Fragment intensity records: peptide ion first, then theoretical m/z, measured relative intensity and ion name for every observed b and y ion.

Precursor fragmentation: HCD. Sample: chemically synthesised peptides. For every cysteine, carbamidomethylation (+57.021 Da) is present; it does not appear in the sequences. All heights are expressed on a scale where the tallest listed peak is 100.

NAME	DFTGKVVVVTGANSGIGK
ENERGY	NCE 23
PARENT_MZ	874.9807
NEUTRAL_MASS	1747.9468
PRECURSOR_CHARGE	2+
ProductMz Height    annotation
204.134   14        y2
364.150   10        b3
549.267   30        b5
648.335   61        b6
664.898   8         y14^2
693.409   13        y15^2
703.373   41        y8
743.933   38        y16^2
747.404   63        b7
804.421   65        y9
817.467   48        y17^2
846.472   46        b8
903.489   67        y10
945.540   26        b9
1002.558  76        y11
1046.588  13        b10
1101.626  100       y12
1200.695  56        y13
1432.743  9         b15
END

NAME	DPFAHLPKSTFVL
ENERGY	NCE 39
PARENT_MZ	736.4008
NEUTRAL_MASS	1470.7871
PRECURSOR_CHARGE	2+
ProductMz Height    annotation
132.102   15        y1
213.087   60        b2
231.170   27        y2
360.155   80        b3
431.193   43        b4
453.745   4         b8^2
497.261   9         b9^2
547.785   3         b10^2
566.318   72        y5
568.251   89        b5
630.361   2         y11^2
681.336   100       b6
694.413   5         y6
778.388   5         b7
791.466   33        y7
904.550   5         y8
906.483   4         b8
993.515   2         b9
1041.609  5         y9
1112.646  3         y10
END

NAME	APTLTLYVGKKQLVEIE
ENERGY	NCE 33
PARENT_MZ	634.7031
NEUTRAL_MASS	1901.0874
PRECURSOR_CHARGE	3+
ProductMz Height    annotation
148.060   100       y1
169.097   44        b2
261.145   73        y2
270.145   30        b3
383.229   9         b4
390.187   7         y3
484.277   9         b5
489.255   3         y4
522.308   3         y9^2
522.808   1         b10^2
571.843   4         y10^2
597.361   10        b6
650.885   4         b12^2
653.374   8         y11^2
707.427   9         b13^2
709.916   5         y12^2
756.961   3         b14^2
760.424   26        b7
760.440   26        y13^2
816.982   14        y14^2
821.482   6         b15^2
858.493   6         y7
859.492   7         b8
867.506   23        y15^2
916.032   5         y16^2
986.588   2         y8
1043.609  15        y9
1044.609  6         b10
1142.678  8         y10
1305.741  5         y11
1418.825  2         y12
1519.873  2         y13
END

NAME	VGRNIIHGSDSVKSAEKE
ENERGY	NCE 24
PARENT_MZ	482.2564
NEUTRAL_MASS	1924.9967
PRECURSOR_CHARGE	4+
ProductMz Height    annotation
148.060   51        y1
270.666   5         b5^2
276.155   13        y2
282.137   8         y5^2
327.208   11        b6^2
346.185   25        y6^2
379.532   2         b11^3
395.738   39        b7^2
405.198   6         y3
424.248   7         b8^2
425.205   45        y12^3
427.241   3         b4
439.235   47        y8^2
455.253   5         b13^3
462.900   4         y13^3
467.764   8         b9^2
476.235   11        y4
484.264   14        b14^3
507.943   4         b15^3
525.278   63        b10^2
540.325   25        b5
550.957   28        b16^3
563.267   54        y5
568.775   87        y11^2
568.794   87        b11^2
593.655   100       b17^3
609.650   5         y17^3
618.328   33        b12^2
637.305   85        y12^2
653.409   24        b6
682.376   11        b13^2
691.362   10        y6
693.847   2         y13^2
825.932   4         b16^2
END